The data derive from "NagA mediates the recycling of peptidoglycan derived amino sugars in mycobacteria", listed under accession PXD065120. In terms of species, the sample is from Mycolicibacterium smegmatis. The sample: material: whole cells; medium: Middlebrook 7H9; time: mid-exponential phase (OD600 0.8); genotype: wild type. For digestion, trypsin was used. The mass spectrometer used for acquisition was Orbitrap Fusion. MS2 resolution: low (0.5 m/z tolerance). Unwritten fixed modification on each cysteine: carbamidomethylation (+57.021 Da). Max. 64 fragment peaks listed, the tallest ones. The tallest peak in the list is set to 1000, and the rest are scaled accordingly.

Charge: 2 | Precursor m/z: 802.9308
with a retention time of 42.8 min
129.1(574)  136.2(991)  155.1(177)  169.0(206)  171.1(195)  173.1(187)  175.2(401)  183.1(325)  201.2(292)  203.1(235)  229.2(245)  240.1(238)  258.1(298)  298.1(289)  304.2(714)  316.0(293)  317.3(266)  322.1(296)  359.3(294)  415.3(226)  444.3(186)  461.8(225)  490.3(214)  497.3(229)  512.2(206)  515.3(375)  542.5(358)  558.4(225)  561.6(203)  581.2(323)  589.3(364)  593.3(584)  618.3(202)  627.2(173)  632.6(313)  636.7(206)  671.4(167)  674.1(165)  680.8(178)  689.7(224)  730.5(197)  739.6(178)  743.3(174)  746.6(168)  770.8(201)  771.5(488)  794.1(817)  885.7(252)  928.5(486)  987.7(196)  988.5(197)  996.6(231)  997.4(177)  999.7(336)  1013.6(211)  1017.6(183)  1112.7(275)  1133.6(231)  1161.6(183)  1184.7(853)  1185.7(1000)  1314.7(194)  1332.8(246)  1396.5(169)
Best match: EQFGRPIGQFQAVK, very strong, 99%
Modifications: none; Mass error: -0.0 ppm; Intensity explained: 20%; Backbone bonds with an ion: 5 of 13
Annotated peaks: 129.1: y1-H2O, 229.2: y2-NH3, 240.1: b2-H2O, 258.1: b2, 317.3: y3, 444.3: b4-H2O, 618.3: b5, 794.1: prec-H2O++, 885.7: b8, 987.7: y9, 996.6: b9-NH3, 997.4: b9-NH3 M+1, 1013.6: b9